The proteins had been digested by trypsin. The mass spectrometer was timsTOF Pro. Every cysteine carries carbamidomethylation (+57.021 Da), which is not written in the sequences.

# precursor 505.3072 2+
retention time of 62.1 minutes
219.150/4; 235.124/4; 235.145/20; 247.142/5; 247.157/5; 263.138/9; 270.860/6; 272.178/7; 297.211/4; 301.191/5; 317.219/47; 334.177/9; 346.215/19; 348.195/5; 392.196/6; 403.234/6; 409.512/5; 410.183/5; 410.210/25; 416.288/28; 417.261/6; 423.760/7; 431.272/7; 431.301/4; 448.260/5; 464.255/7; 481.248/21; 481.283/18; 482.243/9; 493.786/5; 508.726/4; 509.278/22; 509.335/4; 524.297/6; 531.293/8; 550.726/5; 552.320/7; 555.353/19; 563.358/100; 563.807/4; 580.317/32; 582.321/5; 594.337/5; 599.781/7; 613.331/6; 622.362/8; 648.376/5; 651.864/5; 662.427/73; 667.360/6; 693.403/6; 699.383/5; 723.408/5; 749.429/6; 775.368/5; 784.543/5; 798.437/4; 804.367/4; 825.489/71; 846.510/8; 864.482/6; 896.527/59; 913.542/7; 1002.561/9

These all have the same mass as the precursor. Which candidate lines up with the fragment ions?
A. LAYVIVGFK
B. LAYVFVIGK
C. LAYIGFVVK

Answer B: LAYVFVIGK.

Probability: 99%
Interpreted peaks: y3 +IGK at 317.22 | y4 +V at 416.29 | y5 +F at 563.36 | y6 +V at 662.43 | y7 +Y at 825.49 | y8 +A at 896.53 | b3 +LAY at 348.20 | b5 +VF at 594.34 | b6 +V at 693.40 | internal AYV at 334.18 | internal VFV at 346.22 | internal YVF at 410.21 | internal AYVF at 481.25 | internal YVFV at 509.28